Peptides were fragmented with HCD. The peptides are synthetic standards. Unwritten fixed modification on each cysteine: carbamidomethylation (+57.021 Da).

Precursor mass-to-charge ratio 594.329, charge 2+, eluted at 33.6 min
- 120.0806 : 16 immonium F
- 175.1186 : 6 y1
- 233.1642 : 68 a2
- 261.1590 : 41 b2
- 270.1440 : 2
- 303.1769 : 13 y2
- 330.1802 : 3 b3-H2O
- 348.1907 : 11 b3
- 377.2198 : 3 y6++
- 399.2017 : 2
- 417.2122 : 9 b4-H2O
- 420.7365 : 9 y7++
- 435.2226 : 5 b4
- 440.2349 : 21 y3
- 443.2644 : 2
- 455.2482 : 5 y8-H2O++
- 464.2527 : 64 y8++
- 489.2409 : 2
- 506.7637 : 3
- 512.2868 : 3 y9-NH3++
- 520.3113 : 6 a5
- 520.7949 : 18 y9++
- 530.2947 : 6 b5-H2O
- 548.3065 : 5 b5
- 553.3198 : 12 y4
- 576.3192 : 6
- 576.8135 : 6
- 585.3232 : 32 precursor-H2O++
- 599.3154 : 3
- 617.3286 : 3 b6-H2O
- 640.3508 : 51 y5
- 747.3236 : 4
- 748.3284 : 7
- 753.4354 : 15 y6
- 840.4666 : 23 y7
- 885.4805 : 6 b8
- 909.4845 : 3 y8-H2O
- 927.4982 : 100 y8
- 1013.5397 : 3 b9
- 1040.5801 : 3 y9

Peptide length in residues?
Its length is 10 residues.

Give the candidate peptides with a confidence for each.
FLSSLSIHQR
Match confidence: 99%

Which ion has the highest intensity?
It is y8 at m/z 927.4982: the last 8 residues (SSLSIHQR), charge 1+.

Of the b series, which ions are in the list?
b2, b3, b4, b5, b8 and b9.

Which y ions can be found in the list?
y1, y2, y3, y4, y5, y6, y7, y8 and y9.